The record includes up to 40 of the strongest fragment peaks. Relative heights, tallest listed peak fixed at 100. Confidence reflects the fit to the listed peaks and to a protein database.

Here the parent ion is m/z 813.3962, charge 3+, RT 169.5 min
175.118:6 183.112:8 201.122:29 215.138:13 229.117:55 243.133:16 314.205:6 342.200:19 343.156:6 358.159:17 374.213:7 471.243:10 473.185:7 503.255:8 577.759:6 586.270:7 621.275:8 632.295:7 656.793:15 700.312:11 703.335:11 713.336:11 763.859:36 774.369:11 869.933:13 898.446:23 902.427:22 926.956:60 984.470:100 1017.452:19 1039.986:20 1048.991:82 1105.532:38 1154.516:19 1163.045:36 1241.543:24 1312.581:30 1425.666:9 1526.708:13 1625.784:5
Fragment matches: y(1) (175.118), a(2) (201.122), int TI (215.138), b(2) (229.117), int IE (243.133), a(3) (314.205), b(3) (342.200), int DIE (358.159), y(3) (374.213), b(4) (471.243), int DIED (473.185), y(4) (503.255), y(11)^2 (577.759), b(5) (586.270), y(12)^2 (621.275), y(5) (632.295), y(13)^2 (656.793), b(7) (700.312), y(6) (703.335), y(14)^2 (713.336), y(15)^2 (763.859), y(7) (774.369), y(17)^2 (869.933), y(18)^2 (898.446), y(9) (902.427), y(19)^2 (926.956), y(20)^2 (984.470), y(10) (1017.452), y(21)-H2O^2 (1039.986), y(21)^2 (1048.991), y(22)^2 (1105.532), y(11) (1154.516), y(23)^2 (1163.045), y(12) (1241.543), y(13) (1312.581), y(14) (1425.666), y(15) (1526.708), y(16) (1625.784)
Potential peptides:
- IDIEDGGIVTIASHDGAAAEEAQR 99%
Monoisotopic mass: 2437.1721 Da | Precursor error: -2.2 ppm | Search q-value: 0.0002

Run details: The peptides result from digestion with trypsin. Data were collected with HCD fragmentation on Q Exactive.